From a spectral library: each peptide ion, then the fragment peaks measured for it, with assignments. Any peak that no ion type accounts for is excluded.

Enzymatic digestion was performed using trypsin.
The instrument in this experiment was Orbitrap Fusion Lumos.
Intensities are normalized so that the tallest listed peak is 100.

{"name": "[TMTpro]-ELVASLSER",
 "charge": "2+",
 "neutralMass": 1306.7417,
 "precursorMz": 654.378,
 "moz": [175.118, 287.134, 304.161, 305.214, 374.166, 391.192, 406.262, 434.256, 487.250, 504.276, 519.345, 547.339, 591.308, 618.412, 645.372, 646.409, 662.344, 717.445, 761.413, 776.484, 786.468, 804.477, 874.497, 899.553, 917.559, 986.579, 1004.593],
 "I": [99, 12, 9, 12, 29, 18, 13, 64, 9, 11, 6, 59, 23, 8, 37, 71, 44, 69, 33, 6, 34, 64, 100, 20, 18, 8, 19],
 "ann": ["y_1", "y_2-NH3", "y_2", "cleaved tag", "y_3-NH3", "y_3", "a_1", "b_1", "y_4-NH3", "y_4", "a_2", "b_2", "y_5", "a_3", "parent-H2O 2+", "b_3", "y_6", "b_4", "y_7", "a_5", "b_5-H2O", "b_5", "y_8", "b_6-H2O", "b_6", "b_7-H2O", "b_7"]}
Probability: 99%

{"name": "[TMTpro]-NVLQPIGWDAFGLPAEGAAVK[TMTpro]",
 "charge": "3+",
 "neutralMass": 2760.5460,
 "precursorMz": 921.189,
 "moz": [159.091, 169.097, 183.149, 211.144, 244.107, 258.108, 268.165, 298.139, 302.113, 305.213, 355.160, 359.134, 373.149, 391.160, 419.256, 426.197, 430.171, 451.319, 490.330, 497.234, 518.325, 523.810, 550.387, 569.270, 621.424, 631.408, 640.306, 692.460, 731.472, 749.482, 759.466, 856.521, 860.515, 878.524, 941.609, 949.560, 969.603, 1026.624, 1028.609, 1046.614, 1184.710, 1212.704, 1216.718, 1327.729, 1398.768, 1602.856, 1715.942],
 "I": [6, 5, 6, 3, 2, 1, 6, 7, 2, 2, 4, 4, 2, 2, 6, 5, 3, 35, 3, 7, 15, 11, 22, 17, 20, 25, 5, 7, 7, 18, 100, 2, 2, 8, 2, 4, 19, 14, 2, 47, 1, 2, 4, 3, 3, 3, 2],
 "ann": ["imm W", "internal-PA", "internal-PI-CO", "internal-PI", "internal-GW", "internal-AEG", "internal-PIG", "internal-PAE", "internal-WD", "cleaved tag", "internal-PAEG", "internal-GWD", "internal-WDA", "internal-DAFG", "b_1", "internal-PAEGA", "internal-GWDA", "y_1", "a_2", "internal-PAEGAA", "b_2", "y_8 2+", "y_2", "internal-PIGWD", "y_3", "b_3", "internal-PIGWDA", "y_4", "a_4", "y_5", "b_4", "b_5", "y_6-H2O", "y_6", "a_6", "y_7", "b_6", "b_7", "y_8-H2O", "y_8", "a_8", "b_8", "y_10", "b_9", "b_10", "b_12", "b_13"]}
Probability: 99%

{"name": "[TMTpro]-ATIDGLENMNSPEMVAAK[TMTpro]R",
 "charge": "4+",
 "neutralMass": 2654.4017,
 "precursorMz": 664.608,
 "moz": [175.118, 202.081, 218.095, 226.082, 227.102, 244.092, 246.090, 305.213, 330.166, 375.251, 376.251, 402.571, 424.784, 459.289, 477.298, 490.304, 554.826, 562.389, 572.371, 590.383, 603.352, 646.868, 694.883, 695.379, 703.889, 705.409, 749.494, 762.430, 769.409, 817.918, 818.415, 826.430, 847.519, 875.513, 882.440, 890.951, 979.603, 1004.555, 1118.602, 1131.588, 1205.694, 1249.643, 1292.730],
 "I": [4, 2, 3, 5, 2, 5, 5, 2, 3, 4, 14, 3, 3, 6, 36, 9, 5, 3, 4, 21, 48, 32, 4, 11, 46, 28, 6, 100, 18, 8, 8, 19, 7, 23, 10, 7, 3, 11, 5, 3, 9, 3, 2],
 "ann": ["y_1", "internal-NS", "internal-NM-CO", "internal-EN-H2O", "internal-PE", "internal-EN", "internal-NM", "cleaved tag", "internal-TID", "y_4 2+", "b_1", "y_8 3+", "y_5 2+", "b_2-H2O", "b_2", "y_6 2+", "y_7 2+", "a_3", "b_3-H2O", "b_3", "y_8 2+", "y_9 2+", "y_10-H2O 2+", "y_10-NH3 2+", "y_10 2+", "b_4", "y_4", "b_5", "y_11 2+", "y_12-NH3 2+", "y_12-NH3 2+ isotope", "y_12 2+", "a_6", "b_6", "y_13-NH3 2+", "y_13 2+", "y_6", "b_7", "b_8", "y_18-H2O 2+", "y_8", "b_9", "y_9"]}
Probability: 99%

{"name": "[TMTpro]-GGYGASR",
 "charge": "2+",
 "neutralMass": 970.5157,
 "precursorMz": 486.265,
 "moz": [158.092, 175.119, 245.124, 305.215, 349.154, 362.240, 373.183, 390.210, 419.257, 477.260, 536.242, 554.328, 582.322, 610.290, 639.343, 682.383, 710.378],
 "I": [35, 77, 37, 11, 14, 11, 16, 14, 22, 36, 15, 14, 23, 20, 100, 22, 51],
 "ann": ["y_1-NH3", "y_1", "y_2-NH3", "cleaved tag", "internal-GYGA", "b_1", "y_4-NH3", "y_4", "b_2", "parent-H2O 2+", "y_5-NH3", "a_3", "b_3", "y_6", "b_4", "a_5", "b_5"]}
Probability: 99%